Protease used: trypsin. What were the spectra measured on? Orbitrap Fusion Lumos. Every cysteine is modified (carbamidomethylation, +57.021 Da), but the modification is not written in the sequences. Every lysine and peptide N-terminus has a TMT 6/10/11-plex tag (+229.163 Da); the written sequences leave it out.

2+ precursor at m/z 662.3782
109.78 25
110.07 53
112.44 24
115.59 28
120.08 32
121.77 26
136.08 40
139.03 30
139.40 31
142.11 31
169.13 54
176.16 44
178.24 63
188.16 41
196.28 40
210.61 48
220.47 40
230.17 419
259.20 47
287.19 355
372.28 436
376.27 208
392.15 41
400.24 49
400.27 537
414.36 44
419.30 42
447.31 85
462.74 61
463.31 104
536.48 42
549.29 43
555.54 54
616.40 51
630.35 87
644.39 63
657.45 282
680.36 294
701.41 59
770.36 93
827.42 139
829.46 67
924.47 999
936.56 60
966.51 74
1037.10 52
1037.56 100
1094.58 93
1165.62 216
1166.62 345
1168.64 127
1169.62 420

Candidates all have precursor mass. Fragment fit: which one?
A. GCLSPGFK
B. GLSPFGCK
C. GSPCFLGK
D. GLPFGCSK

Answer: D

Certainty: 99%
Peak annotations: 120.08 F immonium; 230.17 whole tag; 259.20 a1; 287.19 b1; 372.28 a2; 376.27 y1; 400.27 b2; 462.74 y6^2; 463.31 y2; 616.40 a4; 644.39 b4; 680.36 y4; 827.42 y5; 924.47 y6; 1037.56 y7